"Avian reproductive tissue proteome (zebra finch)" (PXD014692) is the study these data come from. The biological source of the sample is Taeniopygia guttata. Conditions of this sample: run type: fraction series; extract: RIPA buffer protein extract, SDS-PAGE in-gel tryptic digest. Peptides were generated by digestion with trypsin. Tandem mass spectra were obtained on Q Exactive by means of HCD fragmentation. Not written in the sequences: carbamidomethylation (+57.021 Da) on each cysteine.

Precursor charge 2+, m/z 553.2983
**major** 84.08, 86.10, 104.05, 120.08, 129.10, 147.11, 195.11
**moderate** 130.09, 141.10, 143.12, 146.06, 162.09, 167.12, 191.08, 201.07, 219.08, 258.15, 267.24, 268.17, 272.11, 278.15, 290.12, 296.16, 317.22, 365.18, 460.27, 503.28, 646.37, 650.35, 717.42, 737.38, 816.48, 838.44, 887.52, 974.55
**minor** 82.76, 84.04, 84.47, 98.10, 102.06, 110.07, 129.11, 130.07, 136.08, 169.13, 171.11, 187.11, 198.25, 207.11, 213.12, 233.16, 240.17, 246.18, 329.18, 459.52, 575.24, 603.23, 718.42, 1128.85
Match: MSAVASVLAEK, probability 99%
PTMs: none; Elemental formula: C47H84N12O16S; Backbone bonds with an ion: 7 of 10; Termini: one end was not made by the enzyme; Order not shown by the fragments: S6-V7, L8-E10
Labelled peaks:
imm(L/I)	86.10
y_1-H2O	129.10
imm(M)	104.05
imm(K-NH3)	84.08
y_1	147.11
b_3-H2O	272.11
y_7	717.42
y_1-NH3	130.09
int AV-CO	143.12
b_2	219.08
a_2	191.08
b_3	290.12
y_6	646.37
y_2-H2O	258.15
b_2-H2O	201.07
y_10	974.55
y_8	816.48
y_9	887.52
y_4	460.27
imm(E-H2O)	84.04
imm(E)	102.06
int AV	171.11
y_3-H2O	329.18
int SV	187.11